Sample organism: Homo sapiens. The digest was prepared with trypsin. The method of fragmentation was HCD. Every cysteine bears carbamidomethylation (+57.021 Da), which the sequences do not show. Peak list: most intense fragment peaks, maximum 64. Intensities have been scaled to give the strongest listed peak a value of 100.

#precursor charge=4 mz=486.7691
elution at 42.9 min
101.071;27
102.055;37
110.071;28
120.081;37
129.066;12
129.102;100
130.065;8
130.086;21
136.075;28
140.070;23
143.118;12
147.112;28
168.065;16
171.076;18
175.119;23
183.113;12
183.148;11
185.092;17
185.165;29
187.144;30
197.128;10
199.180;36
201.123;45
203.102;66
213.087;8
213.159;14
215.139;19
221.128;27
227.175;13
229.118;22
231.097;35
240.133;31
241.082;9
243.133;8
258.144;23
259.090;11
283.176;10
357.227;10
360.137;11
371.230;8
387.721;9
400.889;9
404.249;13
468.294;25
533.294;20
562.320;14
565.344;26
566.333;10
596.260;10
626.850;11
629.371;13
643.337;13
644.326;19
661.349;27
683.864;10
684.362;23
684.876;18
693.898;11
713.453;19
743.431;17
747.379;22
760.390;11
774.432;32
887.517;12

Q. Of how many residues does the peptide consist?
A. 16 residues long.

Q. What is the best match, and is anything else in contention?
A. TEEVVEKELLLQEKEK - confident

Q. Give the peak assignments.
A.
147.11,y1+ +K
404.25,y3+ +KE
533.29,y4+ +E
661.35,y5+ +Q
774.43,y6+ +L
387.72,y6++
887.52,y7+ +L
629.37,y10++ +KEL
693.90,y11++ +E
743.43,y12++ +V
231.10,b2+ +TE
360.14,b3+ +E
129.10,y1-H2O+
130.09,y1-NH3+
258.14,y2-H2O+
643.34,y5-H2O+
644.33,y5-NH3+
213.09,b2-H2O+
203.10,a2+
371.23,internal-KEL
101.07,imm. Q
102.06,imm. E

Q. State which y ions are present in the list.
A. y1, y3, y4, y5, y6, y7, y10, y11 and y12.

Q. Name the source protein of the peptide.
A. Cilia- and flagella-associated protein 58 (CFAP58, Q5T655), residues 741 to 756.

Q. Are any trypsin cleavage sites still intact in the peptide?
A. Cleavage was missed after K7 and K14, for a total of 2.

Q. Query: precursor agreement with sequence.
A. The calculated m/z is 486.7688, so the error is +0.5 ppm.